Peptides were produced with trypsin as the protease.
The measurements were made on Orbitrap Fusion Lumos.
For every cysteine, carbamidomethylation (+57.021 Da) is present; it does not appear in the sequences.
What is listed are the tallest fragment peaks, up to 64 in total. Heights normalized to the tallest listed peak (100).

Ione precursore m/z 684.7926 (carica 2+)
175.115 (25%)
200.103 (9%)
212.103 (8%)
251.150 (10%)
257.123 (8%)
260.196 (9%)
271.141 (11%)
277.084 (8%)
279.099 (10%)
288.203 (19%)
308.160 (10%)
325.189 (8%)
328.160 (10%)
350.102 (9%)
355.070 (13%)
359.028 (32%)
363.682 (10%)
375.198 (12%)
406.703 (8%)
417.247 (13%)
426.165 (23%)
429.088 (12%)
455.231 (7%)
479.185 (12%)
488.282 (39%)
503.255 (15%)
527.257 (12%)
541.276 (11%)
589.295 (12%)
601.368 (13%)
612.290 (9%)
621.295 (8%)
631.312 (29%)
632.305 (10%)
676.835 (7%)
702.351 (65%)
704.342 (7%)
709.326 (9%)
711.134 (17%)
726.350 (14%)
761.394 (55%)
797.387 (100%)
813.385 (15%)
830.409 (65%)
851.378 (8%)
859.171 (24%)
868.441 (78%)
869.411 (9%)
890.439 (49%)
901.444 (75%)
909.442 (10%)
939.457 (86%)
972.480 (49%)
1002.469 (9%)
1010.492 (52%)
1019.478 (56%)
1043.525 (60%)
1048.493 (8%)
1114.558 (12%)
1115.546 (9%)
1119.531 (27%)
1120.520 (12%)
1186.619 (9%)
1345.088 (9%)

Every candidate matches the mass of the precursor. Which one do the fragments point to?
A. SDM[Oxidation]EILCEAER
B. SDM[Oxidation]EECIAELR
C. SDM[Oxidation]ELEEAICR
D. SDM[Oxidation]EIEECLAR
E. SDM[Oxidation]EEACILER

Candidate B: SDM[Oxidation]EECIAELR.

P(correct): 99%
Fragment ions:
288.203,y2
417.247,y3
488.282,y4
601.368,y5
761.394,y6
890.439,y7
1019.478,y8
350.102,b3